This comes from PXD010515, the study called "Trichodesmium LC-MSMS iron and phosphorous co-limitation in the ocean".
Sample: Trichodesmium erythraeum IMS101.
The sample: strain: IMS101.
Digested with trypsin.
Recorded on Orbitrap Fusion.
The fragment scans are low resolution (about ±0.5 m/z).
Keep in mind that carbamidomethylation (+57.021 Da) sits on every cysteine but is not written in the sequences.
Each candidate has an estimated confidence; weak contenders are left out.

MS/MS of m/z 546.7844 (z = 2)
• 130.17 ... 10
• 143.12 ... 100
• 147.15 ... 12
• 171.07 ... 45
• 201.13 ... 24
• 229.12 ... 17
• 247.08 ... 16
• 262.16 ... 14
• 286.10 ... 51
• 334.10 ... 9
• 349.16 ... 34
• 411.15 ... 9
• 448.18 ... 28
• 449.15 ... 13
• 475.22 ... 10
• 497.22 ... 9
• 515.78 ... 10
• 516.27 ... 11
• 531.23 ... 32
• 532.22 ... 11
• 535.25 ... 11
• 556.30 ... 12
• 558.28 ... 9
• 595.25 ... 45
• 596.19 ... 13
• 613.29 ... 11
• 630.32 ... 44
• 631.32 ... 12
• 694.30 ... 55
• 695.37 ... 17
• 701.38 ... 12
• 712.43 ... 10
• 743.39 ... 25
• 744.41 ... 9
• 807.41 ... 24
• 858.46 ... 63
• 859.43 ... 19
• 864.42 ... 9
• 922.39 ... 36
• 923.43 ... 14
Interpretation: GLDLVM[+15.9949]VSDK
Posterior probability: 0.99
Modified residues: oxidation on M6 | Chemical formula: C46H81N11O17S | Precursor error: +0.9 ppm | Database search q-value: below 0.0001 | Protein: Translation initiation factor IF-3 (infC, Q117J9) | Position in protein: 49-58 | Protein's organism: Trichodesmium erythraeum | Observed mass: 1091.554 Da
Assignments:
a2	143.12
y1	147.15
b2	171.07
y2	262.16
b3	286.10
y3	349.16
y4	448.18
y5	595.25
y5 iso1	596.19
y6	694.30
y6 iso1	695.37
b7	744.41
y7	807.41
y8	922.39
y8 iso1	923.43